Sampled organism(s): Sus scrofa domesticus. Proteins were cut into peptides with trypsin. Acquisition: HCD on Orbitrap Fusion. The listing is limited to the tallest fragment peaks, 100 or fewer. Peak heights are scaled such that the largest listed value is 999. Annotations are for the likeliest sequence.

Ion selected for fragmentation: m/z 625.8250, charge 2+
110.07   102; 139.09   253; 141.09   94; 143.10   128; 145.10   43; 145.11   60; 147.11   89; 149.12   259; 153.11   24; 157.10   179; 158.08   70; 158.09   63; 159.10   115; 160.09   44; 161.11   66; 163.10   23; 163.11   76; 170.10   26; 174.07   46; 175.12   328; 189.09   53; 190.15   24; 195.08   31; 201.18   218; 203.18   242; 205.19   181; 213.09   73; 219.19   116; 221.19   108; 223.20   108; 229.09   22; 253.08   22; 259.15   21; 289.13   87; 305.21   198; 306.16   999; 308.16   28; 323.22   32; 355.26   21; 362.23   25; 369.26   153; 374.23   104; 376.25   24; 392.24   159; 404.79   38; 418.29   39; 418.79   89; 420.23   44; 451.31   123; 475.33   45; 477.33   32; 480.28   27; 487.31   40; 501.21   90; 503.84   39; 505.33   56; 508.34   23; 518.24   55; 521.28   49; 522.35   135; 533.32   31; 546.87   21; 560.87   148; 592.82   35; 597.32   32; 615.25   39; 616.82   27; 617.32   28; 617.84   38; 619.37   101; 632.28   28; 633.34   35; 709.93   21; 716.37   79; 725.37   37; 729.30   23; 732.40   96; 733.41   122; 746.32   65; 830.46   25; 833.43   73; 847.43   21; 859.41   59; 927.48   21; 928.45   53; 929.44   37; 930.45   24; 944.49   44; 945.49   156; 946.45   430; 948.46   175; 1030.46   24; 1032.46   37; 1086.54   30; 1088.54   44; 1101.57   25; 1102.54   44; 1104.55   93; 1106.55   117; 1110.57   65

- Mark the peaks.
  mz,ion
158.09,y1-NH3
175.12,y1
289.13,y2-NH3
306.16,y2
392.24,b1
477.33,a2
487.31,b2-H2O
501.21,y4-NH3
505.33,b2
518.24,y4
615.25,y5-NH3
616.82,parent-H2O 2+
617.32,parent-NH3 2+
619.37,b3
632.28,y5
716.37,b4-NH3
729.30,y6-NH3
733.41,b4
746.32,y6
830.46,b5
859.41,y7
927.48,b6-H2O
928.45,b6-NH3
945.49,b6

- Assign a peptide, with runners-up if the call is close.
  [iTRAQ8plex]-SINNPDMR [0.99]

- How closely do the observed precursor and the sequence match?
  The theoretical m/z is 625.8269, which gives an error of -3.0 ppm.